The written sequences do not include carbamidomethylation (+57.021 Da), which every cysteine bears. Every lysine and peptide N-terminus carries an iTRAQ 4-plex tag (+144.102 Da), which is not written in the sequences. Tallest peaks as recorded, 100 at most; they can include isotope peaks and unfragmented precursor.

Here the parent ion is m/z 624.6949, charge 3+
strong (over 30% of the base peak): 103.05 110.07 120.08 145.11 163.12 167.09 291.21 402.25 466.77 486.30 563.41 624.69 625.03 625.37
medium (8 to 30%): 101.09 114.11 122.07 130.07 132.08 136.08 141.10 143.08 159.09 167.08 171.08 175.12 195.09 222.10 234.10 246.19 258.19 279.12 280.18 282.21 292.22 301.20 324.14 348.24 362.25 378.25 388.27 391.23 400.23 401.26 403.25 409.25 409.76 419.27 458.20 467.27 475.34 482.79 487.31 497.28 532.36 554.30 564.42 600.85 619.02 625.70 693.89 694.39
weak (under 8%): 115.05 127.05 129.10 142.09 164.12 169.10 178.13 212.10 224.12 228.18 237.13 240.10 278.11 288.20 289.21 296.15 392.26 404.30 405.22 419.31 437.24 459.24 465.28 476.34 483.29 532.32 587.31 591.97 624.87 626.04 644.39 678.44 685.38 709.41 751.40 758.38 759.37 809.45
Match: ILDWHVANTDKK
Est. probability: 0.99
Lower-ranked matches: none in contention
Modified residues: only the fixed ones
Calculated mass: 1871.0631 Da
Mass error: -0.1 ppm
Share of listed intensity explained: 43%
Bonds covered: 9 of 11
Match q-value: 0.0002
Taxon: Homo sapiens
Neutral mass: 1871.063 Da
Peak assignments:
291.21 → y1
486.30 → b3
110.07 → H immonium
625.03 → p 3+ 13C
624.69 → p 3+
145.11 → cleaved tag
625.37 → p 3+ 13C2
563.41 → y2
282.21 → y2 2+
693.89 → y9 2+
625.70 → p 3+ 13C3
482.79 → y6 2+
487.31 → b3 13C
114.11 → reporter
694.39 → y9 2+ 13C
564.42 → y2 13C
292.22 → y1 13C
258.19 → b1
600.85 → y8 2+
159.09 → W immonium
619.02 → p-NH3 3+
405.22 → b5 2+
483.29 → y6 2+ 13C
678.44 → y3
685.38 → y9-NH3 2+
532.32 → y7 2+
751.40 → y10 2+
809.45 → b5

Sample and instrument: Sample origin: Homo sapiens. enzyme=trypsin. Instrument: LTQ Orbitrap, HCD.